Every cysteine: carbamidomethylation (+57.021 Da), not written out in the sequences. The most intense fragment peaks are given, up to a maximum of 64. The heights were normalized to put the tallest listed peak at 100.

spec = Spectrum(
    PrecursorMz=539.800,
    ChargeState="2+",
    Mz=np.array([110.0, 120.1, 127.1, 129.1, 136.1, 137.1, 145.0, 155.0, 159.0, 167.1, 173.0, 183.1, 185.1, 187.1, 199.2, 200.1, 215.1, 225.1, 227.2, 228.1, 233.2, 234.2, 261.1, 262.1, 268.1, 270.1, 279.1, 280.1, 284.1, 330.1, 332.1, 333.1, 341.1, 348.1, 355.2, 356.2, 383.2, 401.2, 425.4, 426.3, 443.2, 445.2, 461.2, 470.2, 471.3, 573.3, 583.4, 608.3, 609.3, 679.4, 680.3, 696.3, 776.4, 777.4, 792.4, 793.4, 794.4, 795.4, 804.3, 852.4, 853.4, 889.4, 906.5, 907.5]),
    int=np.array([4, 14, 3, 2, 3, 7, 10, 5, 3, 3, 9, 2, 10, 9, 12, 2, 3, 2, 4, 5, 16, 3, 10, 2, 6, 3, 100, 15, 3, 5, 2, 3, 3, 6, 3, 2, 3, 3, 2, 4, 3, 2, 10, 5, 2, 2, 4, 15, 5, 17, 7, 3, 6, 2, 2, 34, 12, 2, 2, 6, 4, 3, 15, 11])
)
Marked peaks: 120.1 -> imm. F, 136.1 -> imm. Y, 145.0 -> a2+, 155.0 -> b2-H2O+, 167.1 -> y1-H2O+, 173.0 -> b2+, 185.1 -> y1+, 268.1 -> b3-H2O+, 330.1 -> y2-H2O+, 348.1 -> y2+, 383.2 -> b4-NH3+, 461.2 -> y3+, 608.3 -> y4+, 609.3 -> y4+ isotope, 679.4 -> y5+, 680.3 -> y5+ isotope, 776.4 -> y6-NH3+, 777.4 -> y6-NH3+ isotope, 793.4 -> y6+, 794.4 -> y6+ isotope, 889.4 -> y7-NH3+, 906.5 -> y7+, 907.5 -> y7+ isotope
Peptide matches:
- ATLNAFLYR[Label:13C(6)15N(4)] (prob. 99%)
Share of listed intensity explained: 44%
Cleavages seen: 7 of 8
Neutral mass: 1077.585 Da

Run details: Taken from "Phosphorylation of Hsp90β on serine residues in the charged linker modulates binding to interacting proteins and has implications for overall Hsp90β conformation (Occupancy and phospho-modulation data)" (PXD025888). Taxonomy: Homo sapiens. The mass spectrometer used for acquisition was Orbitrap Fusion. Expect fragment mass errors of up to 0.5 m/z.